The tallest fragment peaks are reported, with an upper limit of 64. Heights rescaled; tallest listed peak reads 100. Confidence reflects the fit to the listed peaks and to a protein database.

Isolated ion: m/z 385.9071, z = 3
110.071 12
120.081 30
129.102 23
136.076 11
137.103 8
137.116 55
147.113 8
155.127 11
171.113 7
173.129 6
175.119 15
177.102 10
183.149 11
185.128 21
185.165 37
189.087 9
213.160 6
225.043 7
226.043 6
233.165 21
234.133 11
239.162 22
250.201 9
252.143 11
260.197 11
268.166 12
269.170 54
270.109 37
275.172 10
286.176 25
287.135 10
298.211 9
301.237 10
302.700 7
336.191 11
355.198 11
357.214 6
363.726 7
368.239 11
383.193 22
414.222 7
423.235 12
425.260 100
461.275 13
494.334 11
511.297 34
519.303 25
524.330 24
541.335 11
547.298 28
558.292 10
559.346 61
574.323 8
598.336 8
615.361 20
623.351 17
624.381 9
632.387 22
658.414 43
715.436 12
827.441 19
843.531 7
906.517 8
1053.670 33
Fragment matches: 155.127 (y1 +K[Label:13C(6)15N(2)]) | 269.170 (y2 +N) | 368.239 (y3 +V) | 425.260 (y4 +G) | 524.330 (y5 +V) | 906.517 (y9) | 250.201 (b2 +LK[Label:13C(6)15N(2)]) | 519.303 (b5 +PGD) | 632.387 (b6 +L) | 137.116 (y1-H2O) | 252.143 (y2-NH3) | 615.361 (b6-NH3) | 270.109 (internal-PGD) | 383.193 (internal-PGDL)
Peptide: LK[Label:13C(6)15N(2)]PGDLVGVNK[Label:13C(6)15N(2)]
Probability: 99%
PTMs: a heavy SILAC label on K2 and a heavy SILAC label on K11; Calculated mass: 1154.6994 Da; Share of listed intensity explained: 35%; Bonds covered: 7 of 10; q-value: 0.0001; Observed mass: 1154.699 Da

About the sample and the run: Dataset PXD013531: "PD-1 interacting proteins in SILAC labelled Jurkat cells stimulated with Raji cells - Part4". Sample origin: Homo sapiens. Experimental condition: strain: Jurkat T cells with heavy-labelled Raji B cells; material: PD-1-OST affinity-purified complexes from cell lysate; extract: Strep-Tactin affinity purification. The enzyme used for digestion was trypsin. Run on Orbitrap Fusion Lumos. Processing: isotope clusters collapsed and converted to charge 1; other peaks left as measured.